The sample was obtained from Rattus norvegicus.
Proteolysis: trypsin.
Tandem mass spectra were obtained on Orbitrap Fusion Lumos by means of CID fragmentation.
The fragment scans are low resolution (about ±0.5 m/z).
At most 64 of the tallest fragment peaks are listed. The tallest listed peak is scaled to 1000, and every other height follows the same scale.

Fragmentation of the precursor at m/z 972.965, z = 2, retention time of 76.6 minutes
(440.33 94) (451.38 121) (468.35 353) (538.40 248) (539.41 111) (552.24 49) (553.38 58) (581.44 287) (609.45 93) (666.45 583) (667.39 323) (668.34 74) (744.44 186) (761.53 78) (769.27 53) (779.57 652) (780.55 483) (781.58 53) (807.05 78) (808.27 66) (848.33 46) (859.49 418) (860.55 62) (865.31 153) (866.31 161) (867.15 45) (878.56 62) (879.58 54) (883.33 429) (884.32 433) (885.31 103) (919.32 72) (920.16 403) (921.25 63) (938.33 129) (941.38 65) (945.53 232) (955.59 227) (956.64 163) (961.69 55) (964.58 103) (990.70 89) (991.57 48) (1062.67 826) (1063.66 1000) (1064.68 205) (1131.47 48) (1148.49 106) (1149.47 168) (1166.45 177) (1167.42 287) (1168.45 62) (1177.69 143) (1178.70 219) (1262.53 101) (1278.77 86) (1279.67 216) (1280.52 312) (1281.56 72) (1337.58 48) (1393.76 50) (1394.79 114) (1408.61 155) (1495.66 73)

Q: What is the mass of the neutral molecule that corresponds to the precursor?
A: (m/z − 1.00728) × 2 = 1943.915 Da.

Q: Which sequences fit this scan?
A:
#1 MSDSMDTDPSVLGASK[TMTpro]	confident

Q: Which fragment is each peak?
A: 451.38 (y1) | 538.40 (y2) | 539.41 (y2 M+1) | 552.24 (b5) | 609.45 (y3) | 666.45 (y4) | 667.39 (y4 M+1) | 761.53 (y5-H2O) | 779.57 (y5) | 865.31 (b8-H2O) | 878.56 (y6) | 883.33 (b8) | 1062.67 (y8) | 1148.49 (b11-H2O) | 1166.45 (b11) | 1177.69 (y9) | 1278.77 (y10) | 1279.67 (b12) | 1393.76 (y11)

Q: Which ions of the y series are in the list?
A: y1, y2, y3, y4, y5, y6, y8, y9, y10 and y11.

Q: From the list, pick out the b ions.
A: b5, b8, b11 and b12.